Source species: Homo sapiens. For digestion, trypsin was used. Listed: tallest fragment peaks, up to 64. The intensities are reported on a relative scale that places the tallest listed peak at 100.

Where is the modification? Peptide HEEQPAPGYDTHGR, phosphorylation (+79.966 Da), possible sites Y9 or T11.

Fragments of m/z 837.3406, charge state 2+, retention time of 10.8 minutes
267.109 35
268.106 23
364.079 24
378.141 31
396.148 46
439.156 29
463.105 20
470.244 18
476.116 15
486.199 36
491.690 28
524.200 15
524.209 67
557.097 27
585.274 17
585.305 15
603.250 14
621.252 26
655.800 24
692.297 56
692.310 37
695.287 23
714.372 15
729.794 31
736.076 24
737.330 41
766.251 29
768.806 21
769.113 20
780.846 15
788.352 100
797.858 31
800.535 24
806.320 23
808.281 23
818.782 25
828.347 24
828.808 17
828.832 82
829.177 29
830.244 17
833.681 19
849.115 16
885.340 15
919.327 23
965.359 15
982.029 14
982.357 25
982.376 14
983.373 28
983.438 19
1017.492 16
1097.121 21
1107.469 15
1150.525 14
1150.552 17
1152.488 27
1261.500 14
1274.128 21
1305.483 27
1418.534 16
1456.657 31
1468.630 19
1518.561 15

The modification resides on Y9; written in full, HEEQPAPGY[+79.9663]DTHGR. The site that agrees with y_4 at 470.244 and y_5 at 585.274 is Y9 and not T11.

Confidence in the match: 99%
Fragment annotation: 788.352 precursor-H3PO4++, 828.832 precursor-NH3++, 524.209 b_4, 692.297 b_6, 396.148 b_3, 267.109 b_2, 378.141 b_3-H2O, 491.690 y_8++, 1305.483 b_11, 621.252 b_5, 828.347 precursor-H2O++, 695.287 y_12-H2O++, 768.806 y_13++, 470.244 y_4, 585.274 y_5, 965.359 y_8-NH3, 982.376 y_8, 603.250 b_5-H2O, 1261.500 y_11-NH3